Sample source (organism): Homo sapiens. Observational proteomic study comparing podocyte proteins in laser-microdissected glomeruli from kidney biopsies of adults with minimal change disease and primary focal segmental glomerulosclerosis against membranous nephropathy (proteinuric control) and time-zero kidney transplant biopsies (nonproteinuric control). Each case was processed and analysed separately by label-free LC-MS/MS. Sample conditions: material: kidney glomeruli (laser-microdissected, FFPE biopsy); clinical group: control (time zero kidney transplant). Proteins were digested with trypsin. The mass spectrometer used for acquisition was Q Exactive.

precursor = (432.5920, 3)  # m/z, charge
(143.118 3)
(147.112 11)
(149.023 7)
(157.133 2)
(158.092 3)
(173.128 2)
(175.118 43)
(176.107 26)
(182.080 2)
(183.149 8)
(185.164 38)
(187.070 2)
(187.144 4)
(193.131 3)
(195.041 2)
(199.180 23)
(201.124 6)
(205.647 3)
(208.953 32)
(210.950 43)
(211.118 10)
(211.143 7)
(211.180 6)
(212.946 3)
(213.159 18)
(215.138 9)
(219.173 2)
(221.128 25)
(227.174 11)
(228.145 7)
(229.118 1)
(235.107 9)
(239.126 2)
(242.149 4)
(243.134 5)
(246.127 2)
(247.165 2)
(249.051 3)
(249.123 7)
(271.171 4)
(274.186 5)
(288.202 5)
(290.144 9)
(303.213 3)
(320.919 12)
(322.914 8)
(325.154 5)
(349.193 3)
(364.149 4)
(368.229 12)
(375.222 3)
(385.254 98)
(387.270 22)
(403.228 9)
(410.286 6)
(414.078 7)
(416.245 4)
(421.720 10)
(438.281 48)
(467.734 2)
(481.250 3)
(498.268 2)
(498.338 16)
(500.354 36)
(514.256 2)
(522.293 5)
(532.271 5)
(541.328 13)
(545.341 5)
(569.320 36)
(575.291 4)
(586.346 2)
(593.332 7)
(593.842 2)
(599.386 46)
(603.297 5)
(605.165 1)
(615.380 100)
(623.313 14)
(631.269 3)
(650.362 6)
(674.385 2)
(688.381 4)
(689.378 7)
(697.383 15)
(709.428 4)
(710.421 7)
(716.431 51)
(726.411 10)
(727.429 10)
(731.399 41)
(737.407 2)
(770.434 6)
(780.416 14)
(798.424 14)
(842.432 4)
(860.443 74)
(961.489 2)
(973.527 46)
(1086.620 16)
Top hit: ARPLMQTLPLR (secure)
Chemical formula: C57H102N18O14S; Error: -0.1 ppm; Explained intensity: 31%; Bonds covered: 8 of 10; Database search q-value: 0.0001; Taxon: Homo sapiens; Observed mass: 1294.754 Da; Stretches of unproven order: A1-R2, P3-L4
What each peak is: 175.118 is y(1), 288.202 is y(2), 385.254 is y(3), 193.131 is y(3) 2+, 498.338 is y(4), 599.386 is y(5), 228.145 is b(2), 438.281 is b(4), 569.320 is b(5), 697.383 is b(6), 349.193 is b(6) 2+, 798.424 is b(7), 158.092 is y(1)-NH3, 368.229 is y(3)-NH3, 709.428 is y(6)-H2O, 710.421 is y(6)-NH3, 211.118 is b(2)-NH3, 780.416 is b(7)-H2O, 410.286 is a(4), 541.328 is a(5), 770.434 is a(7)